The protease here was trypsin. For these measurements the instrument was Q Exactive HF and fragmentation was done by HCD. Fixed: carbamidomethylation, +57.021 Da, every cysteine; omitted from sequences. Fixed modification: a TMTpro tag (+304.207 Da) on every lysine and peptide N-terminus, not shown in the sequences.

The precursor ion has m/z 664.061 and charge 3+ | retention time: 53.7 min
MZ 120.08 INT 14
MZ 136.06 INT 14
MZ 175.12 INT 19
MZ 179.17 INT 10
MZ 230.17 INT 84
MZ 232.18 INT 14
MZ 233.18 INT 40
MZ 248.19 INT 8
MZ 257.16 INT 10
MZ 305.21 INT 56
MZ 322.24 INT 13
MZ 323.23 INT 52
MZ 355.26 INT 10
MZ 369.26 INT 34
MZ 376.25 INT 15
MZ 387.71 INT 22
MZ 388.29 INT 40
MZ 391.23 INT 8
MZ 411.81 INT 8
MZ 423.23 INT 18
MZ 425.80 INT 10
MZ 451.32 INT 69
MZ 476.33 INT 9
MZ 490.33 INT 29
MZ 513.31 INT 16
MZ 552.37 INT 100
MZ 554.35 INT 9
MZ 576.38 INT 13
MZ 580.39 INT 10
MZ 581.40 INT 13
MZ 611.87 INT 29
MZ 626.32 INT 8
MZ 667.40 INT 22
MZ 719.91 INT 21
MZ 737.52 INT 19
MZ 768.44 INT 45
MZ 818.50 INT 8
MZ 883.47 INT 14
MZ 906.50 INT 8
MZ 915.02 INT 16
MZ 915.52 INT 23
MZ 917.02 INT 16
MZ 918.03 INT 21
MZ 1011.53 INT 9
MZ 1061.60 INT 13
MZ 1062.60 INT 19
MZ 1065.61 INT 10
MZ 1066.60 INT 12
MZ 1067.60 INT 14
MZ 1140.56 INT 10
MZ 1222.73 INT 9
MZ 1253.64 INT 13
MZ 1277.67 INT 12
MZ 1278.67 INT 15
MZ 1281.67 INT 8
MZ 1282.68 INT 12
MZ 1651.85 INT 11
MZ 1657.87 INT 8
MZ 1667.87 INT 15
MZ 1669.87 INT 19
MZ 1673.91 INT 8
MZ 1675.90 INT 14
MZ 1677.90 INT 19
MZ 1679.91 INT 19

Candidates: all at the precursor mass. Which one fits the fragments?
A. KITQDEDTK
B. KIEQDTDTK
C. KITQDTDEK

Answer: B (KIEQDTDTK). Count the b and y ions that match: 10 for A, 14 for B and 7 for C.

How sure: near certain
Peak identities: 451.32 = y1; 552.37 = y2; 667.40 = y3; 768.44 = y4; 883.47 = y5; 1011.53 = y6; 737.52 = b1; 369.26 = b1^2+; 425.80 = b2^2+; 490.33 = b3^2+; 554.35 = b4^2+; 1222.73 = b5; 611.87 = b5^2+; 719.91 = b7^2+; 305.21 = whole tag